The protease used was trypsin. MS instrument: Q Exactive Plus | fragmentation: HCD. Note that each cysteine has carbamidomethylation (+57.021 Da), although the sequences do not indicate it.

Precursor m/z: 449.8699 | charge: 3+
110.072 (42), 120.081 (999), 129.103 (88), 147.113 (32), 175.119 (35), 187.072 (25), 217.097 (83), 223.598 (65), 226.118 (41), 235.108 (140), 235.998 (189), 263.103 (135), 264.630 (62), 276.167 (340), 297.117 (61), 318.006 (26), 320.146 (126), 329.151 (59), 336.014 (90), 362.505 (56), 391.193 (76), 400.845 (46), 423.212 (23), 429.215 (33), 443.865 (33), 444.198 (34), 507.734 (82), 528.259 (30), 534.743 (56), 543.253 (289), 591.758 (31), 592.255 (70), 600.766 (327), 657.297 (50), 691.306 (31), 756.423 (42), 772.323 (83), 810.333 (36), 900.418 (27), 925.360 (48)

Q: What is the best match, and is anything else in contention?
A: FDANKDEHDTR (0.99)

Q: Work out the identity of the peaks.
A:
| m/z | ion |
|---|---|
| 175.119 | y1 +R |
| 276.167 | y2 +T |
| 391.193 | y3 +D |
| 264.630 | y4^2 +H |
| 657.297 | y5 +E |
| 329.151 | y5^2 |
| 772.323 | y6 +D |
| 900.418 | y7 +K |
| 507.734 | y8^2 +N |
| 543.253 | y9^2 +A |
| 362.505 | y9^3 |
| 600.766 | y10^2 +D |
| 400.845 | y10^3 |
| 263.103 | b2 +FD |
| 691.306 | b6 |
| 320.146 | y5-H2O^2 |
| 534.743 | y9-NH3^2 |
| 591.758 | y10-H2O^2 |
| 592.255 | y10-NH3^2 |
| 235.108 | a2 |
| 443.865 | precursor-H2O^3 |
| 444.198 | precursor-NH3^3 |
| 187.072 | int. DA |
| 110.072 | immonium H |
| 120.081 | immonium F |